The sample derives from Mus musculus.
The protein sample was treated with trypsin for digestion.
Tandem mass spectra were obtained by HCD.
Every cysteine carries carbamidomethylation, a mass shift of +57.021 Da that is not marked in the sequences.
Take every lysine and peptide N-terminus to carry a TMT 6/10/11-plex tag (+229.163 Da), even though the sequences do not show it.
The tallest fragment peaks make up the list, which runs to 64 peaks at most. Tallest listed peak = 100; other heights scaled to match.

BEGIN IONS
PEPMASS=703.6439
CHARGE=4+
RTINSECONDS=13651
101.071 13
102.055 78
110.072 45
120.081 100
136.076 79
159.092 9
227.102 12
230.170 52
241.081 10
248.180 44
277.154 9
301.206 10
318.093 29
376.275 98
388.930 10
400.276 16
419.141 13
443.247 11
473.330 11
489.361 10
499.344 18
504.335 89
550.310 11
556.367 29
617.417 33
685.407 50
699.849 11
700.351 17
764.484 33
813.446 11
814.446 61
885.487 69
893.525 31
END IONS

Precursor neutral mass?
2810.546 Da, where the mass equals 4 times (m/z − 1.00728).

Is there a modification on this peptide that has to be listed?
No modification to report.

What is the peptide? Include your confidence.
AVVGEEALTSDDLLYLEFLQK (0.99)

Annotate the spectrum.
101.071 immonium Q | 102.055 immonium E | 120.081 immonium F | 136.076 immonium Y | 230.170 intact tag | 277.154 internal-LY | 301.206 b1 | 318.093 internal-SDD | 376.275 y1 | 400.276 b2 | 419.141 internal-TSDD | 499.344 b3 | 504.335 y2 | 556.367 b4 | 617.417 y3 | 685.407 b5 | 764.484 y4 | 813.446 y11++ | 814.446 b6 | 885.487 b7 | 893.525 y5

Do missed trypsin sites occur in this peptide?
Zero.

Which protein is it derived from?
V-type proton ATPase subunit B, brain isoform (Atp6v1b2, P62814), residues 437 to 457.